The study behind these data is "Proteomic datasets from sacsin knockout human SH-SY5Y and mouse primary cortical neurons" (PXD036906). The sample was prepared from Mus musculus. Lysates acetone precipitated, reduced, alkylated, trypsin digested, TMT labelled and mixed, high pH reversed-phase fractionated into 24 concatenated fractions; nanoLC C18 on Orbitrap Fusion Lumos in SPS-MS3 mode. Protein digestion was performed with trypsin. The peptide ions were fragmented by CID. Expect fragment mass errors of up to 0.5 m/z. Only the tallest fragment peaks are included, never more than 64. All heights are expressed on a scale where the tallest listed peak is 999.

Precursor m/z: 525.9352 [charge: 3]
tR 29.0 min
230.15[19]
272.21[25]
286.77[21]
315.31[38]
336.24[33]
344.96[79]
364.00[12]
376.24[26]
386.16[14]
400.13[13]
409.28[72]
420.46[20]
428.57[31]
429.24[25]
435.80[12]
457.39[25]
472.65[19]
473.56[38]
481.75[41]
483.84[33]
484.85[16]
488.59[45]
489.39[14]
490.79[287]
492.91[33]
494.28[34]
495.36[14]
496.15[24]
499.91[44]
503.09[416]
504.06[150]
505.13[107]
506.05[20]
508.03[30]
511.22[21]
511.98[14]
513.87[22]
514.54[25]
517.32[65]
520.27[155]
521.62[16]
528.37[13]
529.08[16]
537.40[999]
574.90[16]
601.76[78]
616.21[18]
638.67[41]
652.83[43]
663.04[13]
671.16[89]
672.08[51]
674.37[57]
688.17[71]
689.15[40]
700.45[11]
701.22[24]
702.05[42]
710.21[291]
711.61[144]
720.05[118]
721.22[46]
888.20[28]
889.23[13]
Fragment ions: y5 at 688.17 | y7²⁺ at 428.57 | y9²⁺ at 537.40 | b3 at 503.09 | b5 at 720.05 | b7 at 888.20 | b10²⁺ at 652.83 | b11²⁺ at 701.22 | y5-NH3 at 671.16 | b3+i at 504.06 | y5+i at 689.15 | b5+i at 721.22 | b7+i at 889.23
Possible peptides:
1) (+229.16)-ASDC(+57.02)GPAPYRPR, 99%
PTMs: a TMT 6/10/11-plex tag on the N-terminus and carbamidomethylation on C4 | Theoretical neutral mass: 1574.7827 Da | Precursor error: +0.7 ppm | Matched intensity: 47% | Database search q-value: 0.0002 | Neutral mass: 1574.784 Da